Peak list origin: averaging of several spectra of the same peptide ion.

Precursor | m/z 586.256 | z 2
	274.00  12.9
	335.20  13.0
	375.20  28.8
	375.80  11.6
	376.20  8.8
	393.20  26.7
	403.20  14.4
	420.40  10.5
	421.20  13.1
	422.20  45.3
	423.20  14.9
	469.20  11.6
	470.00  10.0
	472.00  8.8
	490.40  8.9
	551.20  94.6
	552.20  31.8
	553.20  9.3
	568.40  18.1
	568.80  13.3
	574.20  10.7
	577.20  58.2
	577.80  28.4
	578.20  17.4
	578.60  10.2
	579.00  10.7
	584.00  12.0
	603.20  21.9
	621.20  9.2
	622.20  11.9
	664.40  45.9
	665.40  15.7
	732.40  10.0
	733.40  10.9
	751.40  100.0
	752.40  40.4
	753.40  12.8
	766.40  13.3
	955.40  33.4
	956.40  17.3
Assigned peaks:
335.20,y2 +C[+57.0215]R
422.20,y3 +S
551.20,y4 +E
664.40,y5 +L
751.40,y6 +S
955.40,y8 +GF
274.00,b3 +TDG
421.20,b4 +F
621.20,b6 +SL
733.40,y6-H2O
403.20,b4-H2O
603.20,b6-H2O
732.40,b7-H2O
393.20,a4
577.20,precursor-H2O^2+
423.20,y3 isotope
552.20,y4 isotope
665.40,y5 isotope
752.40,y6 isotope
956.40,y8 isotope
Hits:
1) TDGFSLESC[+57.0215]R [0.99]
PTMs: carbamidomethylation on C9
Formula: C47H74N14O19S
Order taken from the database: T1-D2, C9-R10

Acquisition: Species sampled: Danio rerio. The method of fragmentation was CID. Fragment masses are of low resolution, good to about 0.5 m/z.